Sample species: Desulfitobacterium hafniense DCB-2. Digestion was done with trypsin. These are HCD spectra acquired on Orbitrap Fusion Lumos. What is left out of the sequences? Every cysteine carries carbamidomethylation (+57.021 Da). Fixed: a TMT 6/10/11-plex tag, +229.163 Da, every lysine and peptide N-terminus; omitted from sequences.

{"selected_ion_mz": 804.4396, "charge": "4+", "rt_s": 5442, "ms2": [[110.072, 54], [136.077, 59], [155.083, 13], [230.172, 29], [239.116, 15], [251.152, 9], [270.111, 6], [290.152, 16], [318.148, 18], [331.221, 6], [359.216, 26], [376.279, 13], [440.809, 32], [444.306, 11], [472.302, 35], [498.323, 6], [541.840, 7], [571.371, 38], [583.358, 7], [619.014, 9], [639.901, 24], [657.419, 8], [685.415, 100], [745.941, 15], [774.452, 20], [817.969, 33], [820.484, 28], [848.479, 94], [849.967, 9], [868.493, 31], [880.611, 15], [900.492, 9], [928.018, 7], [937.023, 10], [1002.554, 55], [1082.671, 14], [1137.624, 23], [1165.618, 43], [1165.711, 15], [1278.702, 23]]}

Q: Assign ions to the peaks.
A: 110.072 (imm H); 136.077 (imm Y); 155.083 (int. PG); 230.172 (whole tag); 239.116 (int. HT); 251.152 (int. IH); 270.111 (int. GPD); 318.148 (int. YPG); 331.221 (a1); 359.216 (b1); 376.279 (y1); 440.809 (y3²⁺); 444.306 (a2); 472.302 (b2); 498.323 (y4²⁺); 541.840 (y5²⁺); 571.371 (b3); 657.419 (a4); 685.415 (b4); 817.969 (y11-CH4SO²⁺); 820.484 (a5); 848.479 (b5); 849.967 (y11²⁺); 868.493 (y12-CH4SO²⁺); 880.611 (y3); 900.492 (y12²⁺); 1002.554 (b7); 1082.671 (y5); 1137.624 (a8); 1165.618 (b8); 1165.711 (y6-CH4SO); 1278.702 (b9)

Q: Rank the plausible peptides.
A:
1. EIVNYPGYIHTSGPDLM[Oxidation]SDFKK, 99%

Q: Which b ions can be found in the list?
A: b1, b2, b3, b4, b5, b7, b8 and b9.

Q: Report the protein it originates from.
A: FAD-dependent pyridine nucleotide-disulphide oxidoreductase (Dhaf_0851, B8FX28), residues 47 to 68.

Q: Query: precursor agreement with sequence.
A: The computed m/z is 804.4320; the error is therefore +9.5 ppm.